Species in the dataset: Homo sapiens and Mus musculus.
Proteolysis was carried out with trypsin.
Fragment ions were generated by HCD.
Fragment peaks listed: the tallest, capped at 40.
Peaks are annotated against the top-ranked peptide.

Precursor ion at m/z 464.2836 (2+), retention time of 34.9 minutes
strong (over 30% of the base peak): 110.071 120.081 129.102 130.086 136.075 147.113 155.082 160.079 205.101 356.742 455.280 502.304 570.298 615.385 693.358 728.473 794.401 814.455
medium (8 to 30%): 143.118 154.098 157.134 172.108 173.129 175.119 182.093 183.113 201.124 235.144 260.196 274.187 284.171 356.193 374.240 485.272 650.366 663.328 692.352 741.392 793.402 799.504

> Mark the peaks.
147.113 = y1, 260.196 = y2, 374.240 = y3, 502.304 = y4, 615.385 = y5, 728.473 = y6, 799.504 = y7, 129.102 = y1-H2O, 130.086 = y1-NH3, 485.272 = y4-NH3, 182.093 = b2-H2O, 650.366 = b6-H2O, 172.108 = a2, 455.280 = parent-H2O^2+, 356.193 = LQN internal

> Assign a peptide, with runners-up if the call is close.
QALLQNLK
How sure: 99%

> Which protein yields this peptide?
Myosin phosphatase Rho-interacting protein (Q8C8T6, Mus musculus), residues 879 to 886; number of other genes with the same peptide: 1.

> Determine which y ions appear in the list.
y1, y2, y3, y4, y5, y6 and y7.

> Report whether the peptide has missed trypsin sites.
No missed sites.